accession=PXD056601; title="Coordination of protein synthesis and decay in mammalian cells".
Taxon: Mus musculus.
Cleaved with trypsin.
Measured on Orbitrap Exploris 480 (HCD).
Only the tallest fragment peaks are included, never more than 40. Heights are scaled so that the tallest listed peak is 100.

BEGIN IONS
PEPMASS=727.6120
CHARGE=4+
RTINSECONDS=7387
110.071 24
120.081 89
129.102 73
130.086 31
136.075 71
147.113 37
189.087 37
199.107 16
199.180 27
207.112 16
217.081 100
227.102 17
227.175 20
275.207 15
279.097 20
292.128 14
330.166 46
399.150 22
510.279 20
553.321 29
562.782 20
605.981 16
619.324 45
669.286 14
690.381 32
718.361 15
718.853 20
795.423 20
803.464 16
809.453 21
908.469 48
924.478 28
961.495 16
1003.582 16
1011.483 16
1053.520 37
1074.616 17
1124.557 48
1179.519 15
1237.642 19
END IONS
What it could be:
  YDVYQYFLPEGDLTEASLLHHLQR [90%]
Modified residues: none; Bonds covered: 9 of 23; Protein: Transmembrane 7 superfamily member 3 (Tm7sf3, Q9CRG1); Protein's organism: Mus musculus; Precursor neutral mass: 2906.419 Da; Residues whose order the peaks leave open: Y1-D2, V3-Q5, Y6-L8, P9-E10, G11-E15, S17-L18, H21-R24
Annotation: imm(H) 110.071, imm(F) 120.081, imm(Y) 136.075, b(2) 279.097, internal DLT 330.166, internal PEGD 399.150, y(4) 553.321, y(16)+++ 605.981, b(5) 669.286, y(5) 690.381, y(14)++ 795.423, y(6) 803.464, y(16)++ 908.469, y(8) 1003.582, y(9) 1074.616